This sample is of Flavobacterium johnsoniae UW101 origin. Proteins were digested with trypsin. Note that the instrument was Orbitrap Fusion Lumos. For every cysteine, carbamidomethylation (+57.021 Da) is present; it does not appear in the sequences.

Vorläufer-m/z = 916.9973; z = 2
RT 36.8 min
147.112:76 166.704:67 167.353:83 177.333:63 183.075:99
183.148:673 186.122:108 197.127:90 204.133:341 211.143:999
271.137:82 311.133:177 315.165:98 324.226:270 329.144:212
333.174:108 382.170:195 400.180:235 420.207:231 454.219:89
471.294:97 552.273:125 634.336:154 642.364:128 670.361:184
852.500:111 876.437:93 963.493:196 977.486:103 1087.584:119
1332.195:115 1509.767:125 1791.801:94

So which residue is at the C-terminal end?
Lysine [K].

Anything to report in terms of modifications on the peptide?
Nope.

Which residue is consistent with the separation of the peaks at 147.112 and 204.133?
Delta = 57.021; match: glycine (G) (residue mass 57.021).

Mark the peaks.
{"147.112": "y1", "204.133": "y2", "333.174": "y3", "420.207": "y4", "634.336": "y6", "963.493": "y9", "1509.767": "y14", "211.143": "b2", "324.226": "b3", "471.294": "b4", "186.122": "y2-H2O", "315.165": "y3-H2O", "852.500": "b8-H2O", "183.148": "a2"}

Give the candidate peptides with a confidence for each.
PIIFGDKVTDLTLSEGK (99%)

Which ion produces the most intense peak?
m/z 211.143 represents b2, namely the first 2 residues (PI), charge 1+.

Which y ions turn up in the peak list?
y1, y2, y3, y4, y6, y9 and y14.

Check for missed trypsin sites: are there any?
The sequence shows 1: after K7.

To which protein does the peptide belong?
Hypothetical lipoprotein (Fjoh_0405, A5FMX3), residues 80 to 96.